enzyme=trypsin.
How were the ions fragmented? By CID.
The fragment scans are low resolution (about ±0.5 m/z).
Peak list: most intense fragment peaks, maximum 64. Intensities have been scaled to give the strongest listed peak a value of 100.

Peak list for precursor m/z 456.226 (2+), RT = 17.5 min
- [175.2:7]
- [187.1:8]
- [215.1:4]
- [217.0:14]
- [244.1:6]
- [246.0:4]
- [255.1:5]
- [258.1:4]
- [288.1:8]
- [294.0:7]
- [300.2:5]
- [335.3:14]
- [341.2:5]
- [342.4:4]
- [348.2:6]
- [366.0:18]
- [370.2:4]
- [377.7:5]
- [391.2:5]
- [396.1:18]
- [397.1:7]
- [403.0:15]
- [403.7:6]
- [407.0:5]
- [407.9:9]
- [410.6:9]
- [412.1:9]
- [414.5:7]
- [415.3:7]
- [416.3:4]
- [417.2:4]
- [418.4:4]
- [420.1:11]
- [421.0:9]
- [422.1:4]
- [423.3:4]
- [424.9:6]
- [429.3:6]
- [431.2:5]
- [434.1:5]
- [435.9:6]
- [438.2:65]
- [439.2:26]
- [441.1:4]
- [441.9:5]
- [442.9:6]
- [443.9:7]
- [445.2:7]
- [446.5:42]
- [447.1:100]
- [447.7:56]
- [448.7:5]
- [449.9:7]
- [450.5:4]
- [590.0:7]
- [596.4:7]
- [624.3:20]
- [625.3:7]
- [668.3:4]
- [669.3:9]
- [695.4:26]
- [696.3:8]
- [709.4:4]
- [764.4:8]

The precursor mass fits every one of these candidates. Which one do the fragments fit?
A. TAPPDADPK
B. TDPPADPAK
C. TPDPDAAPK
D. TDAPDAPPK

D

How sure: 98%
Marked peaks: b2 at 217.0, y2 at 244.1, b3 at 288.1, y3 at 341.2, y4 at 412.1, prec-H2O++ at 447.1, y6 at 624.3, y6 isotope at 625.3, b7 at 668.3, y7 at 695.4, y7 isotope at 696.3